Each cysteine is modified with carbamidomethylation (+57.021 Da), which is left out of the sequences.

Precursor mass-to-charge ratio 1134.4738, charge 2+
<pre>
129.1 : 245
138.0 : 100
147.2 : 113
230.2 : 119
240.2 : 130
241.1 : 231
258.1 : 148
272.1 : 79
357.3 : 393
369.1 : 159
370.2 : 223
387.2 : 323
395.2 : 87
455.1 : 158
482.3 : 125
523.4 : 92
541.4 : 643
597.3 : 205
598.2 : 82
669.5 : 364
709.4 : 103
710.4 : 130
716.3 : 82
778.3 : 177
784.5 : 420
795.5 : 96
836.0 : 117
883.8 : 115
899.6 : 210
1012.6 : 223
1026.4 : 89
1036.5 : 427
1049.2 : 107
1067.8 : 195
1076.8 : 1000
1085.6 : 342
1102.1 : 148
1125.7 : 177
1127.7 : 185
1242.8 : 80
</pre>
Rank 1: QEEIDES[+79.9663]DDDLDDKPSPIK
Assignment confidence: 0.99
Next best: -
Elemental formula: C90H143N22O44P | Precursor error: -1.6 ppm | Share of listed intensity explained: 64% | Backbone bonds with an ion: 11 of 18 | Protein match: Arf-GAP with SH3 domain, ANK repeat and PH domain-containing protein 1 (ASAP1, Q9ULH1) | Residues: 711-729 | Stretches of unproven order: Q1-E2, I4-D8, P15-S16, P17-I18
Peak annotations:
- 129.1: y1-H2O
- 147.2: y1
- 230.2: a2
- 240.2: b2-H2O
- 241.1: b2-NH3
- 258.1: b2
- 357.3: y3
- 369.1: b3-H2O
- 370.2: b3-NH3
- 387.2: b3
- 482.3: b4-H2O
- 523.4: y5-H2O
- 541.4: y5
- 597.3: b5-H2O
- 598.2: b5-H2O M+1
- 669.5: y6
- 784.5: y7
- 836.0: y15-H3PO4²⁺
- 899.6: y8
- 1012.6: y9
- 1026.4: b8
- 1085.6: p-H3PO4²⁺
- 1125.7: p-H2O²⁺
- 1127.7: y10
- 1242.8: y11

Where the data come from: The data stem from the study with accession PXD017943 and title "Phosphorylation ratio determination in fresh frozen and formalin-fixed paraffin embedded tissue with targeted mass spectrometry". Sample origin: Homo sapiens. Conditions of this sample: material: fresh frozen brain tissue; clinical group: glioblastoma multiforme. Mass spectrometer: Orbitrap Fusion Lumos. Expect fragment mass errors of up to 0.5 m/z.